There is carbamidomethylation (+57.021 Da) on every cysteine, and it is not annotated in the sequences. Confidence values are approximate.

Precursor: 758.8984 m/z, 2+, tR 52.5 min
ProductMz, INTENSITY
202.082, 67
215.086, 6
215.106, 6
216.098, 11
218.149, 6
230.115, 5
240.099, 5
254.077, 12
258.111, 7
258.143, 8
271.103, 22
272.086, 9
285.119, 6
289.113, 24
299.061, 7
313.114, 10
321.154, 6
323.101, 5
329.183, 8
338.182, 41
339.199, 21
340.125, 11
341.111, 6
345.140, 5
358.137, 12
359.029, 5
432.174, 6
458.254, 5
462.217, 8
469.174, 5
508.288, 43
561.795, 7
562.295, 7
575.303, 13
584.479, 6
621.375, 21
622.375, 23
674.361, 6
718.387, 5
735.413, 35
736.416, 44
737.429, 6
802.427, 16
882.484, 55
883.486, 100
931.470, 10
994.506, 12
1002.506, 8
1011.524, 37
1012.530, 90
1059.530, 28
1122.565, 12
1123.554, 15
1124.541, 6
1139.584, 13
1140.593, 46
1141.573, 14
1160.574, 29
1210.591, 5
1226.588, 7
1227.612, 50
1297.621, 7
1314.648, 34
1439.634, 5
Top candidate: VSK(+42.01)TGAEGAVLDEAK (confidence 0.90)
Modified residues: acetylation on K3
Calculated mass: 1515.7781 Da
Precursor error: +2.8 ppm
Bond coverage: 8 of 14
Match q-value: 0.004
Measured neutral mass: 1515.782 Da
Order taken from the database: V1-K3, G8-V10, D12-E13, A14-K15
Assignments:
mz,ion
218.149,y2
329.183,y3-18
339.199,b3-18
458.254,b4
462.217,y4
575.303,y5
802.427,y8
931.470,y9
1002.506,y10
1059.530,y11
1160.574,y12

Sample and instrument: Sample: Homo sapiens. Sample conditions: strain: HepG2; material: cells; health: hepatoblastoma; genotype: wild type; extract: lysine acetylation peptide enrichment (pan anti-Kac). Proteolysis: trypsin. The instrument in this experiment was Q Exactive HF; ions were fragmented by HCD.